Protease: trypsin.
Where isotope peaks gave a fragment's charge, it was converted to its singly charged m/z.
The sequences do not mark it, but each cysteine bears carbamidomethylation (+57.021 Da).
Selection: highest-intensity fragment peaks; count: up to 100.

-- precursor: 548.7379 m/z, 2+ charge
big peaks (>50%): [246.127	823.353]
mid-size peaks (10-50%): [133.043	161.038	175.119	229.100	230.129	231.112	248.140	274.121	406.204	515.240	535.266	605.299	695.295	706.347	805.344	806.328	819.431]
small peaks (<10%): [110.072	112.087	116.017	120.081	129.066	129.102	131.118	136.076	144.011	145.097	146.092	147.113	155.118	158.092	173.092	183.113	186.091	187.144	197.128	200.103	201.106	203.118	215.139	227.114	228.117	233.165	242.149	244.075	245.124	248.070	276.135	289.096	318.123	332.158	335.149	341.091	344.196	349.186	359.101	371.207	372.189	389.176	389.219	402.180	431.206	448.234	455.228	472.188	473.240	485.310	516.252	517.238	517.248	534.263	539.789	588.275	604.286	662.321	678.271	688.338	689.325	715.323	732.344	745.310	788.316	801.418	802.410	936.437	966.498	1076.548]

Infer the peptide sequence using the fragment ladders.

From precursor m/z 548.7379 and charge 2+, the neutral mass comes to 1095.461 Da.

y ions: C-terminus first, starting mass water plus a proton (19.018):
y1 175.119: +156.101 = R
y2 335.149: +160.030 = C(+57.02)
y3 448.234: +113.085 = L/I
y4 535.266: +87.032 = S
y5 695.295: +160.029 = C(+57.02)
y6 823.353: +128.058 = Q
y7 936.437: +113.084 = L/I
Final y -> MH+: 160.03 = C(+57.02)

For the b series, read from the N-terminus and start from a proton (1.007):
b2 274.121: +273.114 = possibly C(+57.02) + L/I, or S + W
b3 402.180: +128.059 = Q

The peptide CIQCSLCR is the match, with a theoretical mass of 1095.462 Da. The masses do not tell L from I, so that choice is not read from the ladders.

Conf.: 99%
Identified fragments:
246.127  a2+
823.353  y6+
695.295  y5+
806.328  y6-NH3+
535.266  y4+
133.043  a1+
175.119  y1+
805.344  y6-H2O+
274.121  b2+
318.123  y2-NH3+
335.149  y2+
448.234  y3+
158.092  y1-NH3+
936.437  y7+
402.180  b3+
678.271  y5-NH3+
112.087  imm R-NH3
289.096  int(QC)
431.206  y3-NH3+
242.149  int(IQ)
248.070  int(CS)